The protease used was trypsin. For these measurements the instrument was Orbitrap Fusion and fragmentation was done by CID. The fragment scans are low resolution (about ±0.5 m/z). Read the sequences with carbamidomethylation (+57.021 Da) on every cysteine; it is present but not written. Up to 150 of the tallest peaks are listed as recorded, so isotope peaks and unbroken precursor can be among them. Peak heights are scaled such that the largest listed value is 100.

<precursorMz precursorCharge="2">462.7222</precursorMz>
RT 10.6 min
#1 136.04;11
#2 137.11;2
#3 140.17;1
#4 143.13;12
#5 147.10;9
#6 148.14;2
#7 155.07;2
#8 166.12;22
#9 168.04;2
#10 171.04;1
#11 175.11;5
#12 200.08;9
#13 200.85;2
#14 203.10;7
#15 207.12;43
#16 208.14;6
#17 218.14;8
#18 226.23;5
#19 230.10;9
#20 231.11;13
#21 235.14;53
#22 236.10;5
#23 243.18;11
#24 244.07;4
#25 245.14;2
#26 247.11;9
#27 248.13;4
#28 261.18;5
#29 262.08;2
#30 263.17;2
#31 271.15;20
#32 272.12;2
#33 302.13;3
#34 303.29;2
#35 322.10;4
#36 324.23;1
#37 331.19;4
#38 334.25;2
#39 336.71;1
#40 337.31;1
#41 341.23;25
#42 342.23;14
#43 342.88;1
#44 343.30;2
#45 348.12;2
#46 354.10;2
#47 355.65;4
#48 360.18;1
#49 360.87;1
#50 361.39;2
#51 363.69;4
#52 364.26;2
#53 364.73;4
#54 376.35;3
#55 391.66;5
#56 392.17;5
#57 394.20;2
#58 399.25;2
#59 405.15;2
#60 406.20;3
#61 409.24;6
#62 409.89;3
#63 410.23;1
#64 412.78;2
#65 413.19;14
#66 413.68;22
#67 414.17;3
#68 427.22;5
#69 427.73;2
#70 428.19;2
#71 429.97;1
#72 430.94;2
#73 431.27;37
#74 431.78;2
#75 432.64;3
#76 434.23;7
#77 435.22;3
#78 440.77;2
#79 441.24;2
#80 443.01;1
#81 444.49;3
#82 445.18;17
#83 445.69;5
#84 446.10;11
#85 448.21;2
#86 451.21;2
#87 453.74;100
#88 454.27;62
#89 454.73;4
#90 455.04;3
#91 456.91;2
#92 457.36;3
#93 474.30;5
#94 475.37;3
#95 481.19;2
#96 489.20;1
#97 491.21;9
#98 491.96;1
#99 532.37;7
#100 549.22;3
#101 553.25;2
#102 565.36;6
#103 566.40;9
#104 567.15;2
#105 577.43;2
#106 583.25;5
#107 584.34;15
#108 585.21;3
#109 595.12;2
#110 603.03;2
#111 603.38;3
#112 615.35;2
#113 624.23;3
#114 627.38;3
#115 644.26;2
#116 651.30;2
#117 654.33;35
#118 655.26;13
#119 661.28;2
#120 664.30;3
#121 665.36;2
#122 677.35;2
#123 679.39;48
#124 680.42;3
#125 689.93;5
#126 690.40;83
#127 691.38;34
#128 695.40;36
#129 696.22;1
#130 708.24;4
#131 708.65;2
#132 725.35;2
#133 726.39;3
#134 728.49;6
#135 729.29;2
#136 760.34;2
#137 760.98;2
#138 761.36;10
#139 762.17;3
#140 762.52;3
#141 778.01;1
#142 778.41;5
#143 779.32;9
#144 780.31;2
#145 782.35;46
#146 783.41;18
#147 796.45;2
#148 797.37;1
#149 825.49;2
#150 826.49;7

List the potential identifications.
1. AAGAYDGATK [99%]

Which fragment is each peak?
- precursor-H2O++, 453.74
- y8+, 782.35
- y6+, 654.33
- b4+, 271.15
- y8+ iso1, 783.41
- y2-NH3+, 231.11
- y6+ iso1, 655.26
- b2+, 143.13
- a4+, 243.18
- Y immonium, 136.04
- y2-H2O+, 230.10
- b3+, 200.08
- y1+, 147.10
- y5+, 491.21
- b5+, 434.23
- b9+, 778.41
- y4+, 376.35
- b6+, 549.22
- b5+ iso1, 435.22
- b8+, 677.35
- y7+, 725.35